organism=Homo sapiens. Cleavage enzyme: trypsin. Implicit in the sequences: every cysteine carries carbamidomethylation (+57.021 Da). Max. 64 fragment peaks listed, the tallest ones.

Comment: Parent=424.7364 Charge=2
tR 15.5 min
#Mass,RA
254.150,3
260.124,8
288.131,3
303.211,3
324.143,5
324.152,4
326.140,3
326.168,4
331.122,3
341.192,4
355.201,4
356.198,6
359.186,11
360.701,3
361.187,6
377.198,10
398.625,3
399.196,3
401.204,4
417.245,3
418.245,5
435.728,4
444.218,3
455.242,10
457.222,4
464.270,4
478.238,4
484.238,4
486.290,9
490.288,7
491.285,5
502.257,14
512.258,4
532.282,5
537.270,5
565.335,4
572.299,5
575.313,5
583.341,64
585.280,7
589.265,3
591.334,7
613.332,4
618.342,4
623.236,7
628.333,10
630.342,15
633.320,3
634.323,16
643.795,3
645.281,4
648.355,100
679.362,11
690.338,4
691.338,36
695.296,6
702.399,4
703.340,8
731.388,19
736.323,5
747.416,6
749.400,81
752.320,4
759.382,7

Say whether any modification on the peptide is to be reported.
No, none.

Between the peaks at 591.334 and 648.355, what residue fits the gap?
The distance between the peaks is 57.021, which fits the residue mass of glycine (G), 57.021.

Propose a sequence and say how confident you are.
VTGTLETK (99%)

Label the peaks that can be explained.
y3 +ETK: 377.198
y4 +L: 490.288
y5 +T: 591.334
y6 +G: 648.355
y7 +T: 749.400
b4: 359.186
y6-H2O: 630.342
y7-H2O: 731.388
internal TGT: 260.124
internal GTLE: 401.204

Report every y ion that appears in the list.
y3, y4, y5, y6 and y7.

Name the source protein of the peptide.
Non-selective voltage-gated ion channel VDAC2 (VDAC2, P45880), residues 65 to 72.

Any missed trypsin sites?
It has none.